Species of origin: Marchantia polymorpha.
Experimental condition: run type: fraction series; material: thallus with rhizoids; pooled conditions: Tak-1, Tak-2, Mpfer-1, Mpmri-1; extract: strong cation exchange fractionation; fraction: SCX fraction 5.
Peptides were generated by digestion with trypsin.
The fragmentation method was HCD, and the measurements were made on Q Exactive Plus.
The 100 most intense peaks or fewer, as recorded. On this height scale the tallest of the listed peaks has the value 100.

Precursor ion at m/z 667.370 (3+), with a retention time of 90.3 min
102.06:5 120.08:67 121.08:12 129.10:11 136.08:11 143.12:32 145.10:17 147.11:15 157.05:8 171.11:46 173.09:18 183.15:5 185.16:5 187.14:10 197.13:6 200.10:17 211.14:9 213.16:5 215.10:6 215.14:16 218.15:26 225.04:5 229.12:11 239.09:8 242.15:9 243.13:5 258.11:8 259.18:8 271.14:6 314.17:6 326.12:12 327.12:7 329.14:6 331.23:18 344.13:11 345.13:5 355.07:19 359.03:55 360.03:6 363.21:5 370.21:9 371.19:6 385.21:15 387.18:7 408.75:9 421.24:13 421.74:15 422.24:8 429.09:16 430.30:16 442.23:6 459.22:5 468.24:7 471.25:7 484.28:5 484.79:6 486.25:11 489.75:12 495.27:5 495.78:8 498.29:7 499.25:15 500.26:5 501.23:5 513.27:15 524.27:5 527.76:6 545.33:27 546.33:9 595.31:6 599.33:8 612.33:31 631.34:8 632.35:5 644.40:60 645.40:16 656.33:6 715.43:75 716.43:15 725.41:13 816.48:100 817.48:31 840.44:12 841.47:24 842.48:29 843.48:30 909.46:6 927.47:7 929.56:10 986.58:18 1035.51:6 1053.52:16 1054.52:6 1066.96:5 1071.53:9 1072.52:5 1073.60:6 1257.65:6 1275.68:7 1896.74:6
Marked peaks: 147.11: y_1 +K | 218.15: y_2 +A | 331.23: y_3 +I | 430.30: y_4 +V | 545.33: y_5 +D | 644.40: y_6 +V | 715.43: y_7 +A | 816.48: y_8 +T | 408.75: y_8++ | 929.56: y_9 +L | 986.58: y_10 +G | 1275.68: y_13 +DSS | 171.11: b_2 +VA | 242.15: b_3 +A | 370.21: b_4 +Q | 499.25: b_5 +E | 612.33: b_6 +L | 725.41: b_7 +L | 840.44: b_8 +D | 927.47: b_9 +S | 1071.53: b_11 +SG | 129.10: y_1-H2O | 484.79: y_10-H2O++ | 595.31: b_6-NH3 | 909.46: b_9-H2O | 1053.52: b_11-H2O | 143.12: a_2 | 471.25: a_5 | 145.10: int(TA-CO) | 173.09: int(TA) | 185.16: int(VI-CO) | 187.14: int(LT-CO) | 197.13: int(LT-H2O) | 200.10: int(AQ) | 213.16: int(VI) | 215.10: int(VD) | 215.14: int(LT) | 229.12: int(LD) | 243.13: int(EL) | 258.11: int(QE) | 271.14: int(AAQ) | 314.17: int(VDV) | 329.14: int(AQE) | 371.19: int(QEL) | 385.21: int(AVDV) | 387.18: int(TAVD) | 442.23: int(AQEL) | 484.28: int(QELL) | 102.06: imm(E) | 546.33: y_5 isotope | 645.40: y_6 isotope | 716.43: y_7 isotope | 817.48: y_8 isotope | 1054.52: b_11-H2O isotope | 1072.52: b_11 isotope
Candidate: VAAQELLDSSGLTAVDVIAK (very high, 99%)
Modifications: none; Elemental formula: C87H150N22O31; Monoisotopic mass: 1999.0837 Da; Bonds covered: 18 of 19; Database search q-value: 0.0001; Species: Marchantia polymorpha; Measured neutral mass: 1999.088 Da; Order not fixed by the main ion series: V1-A2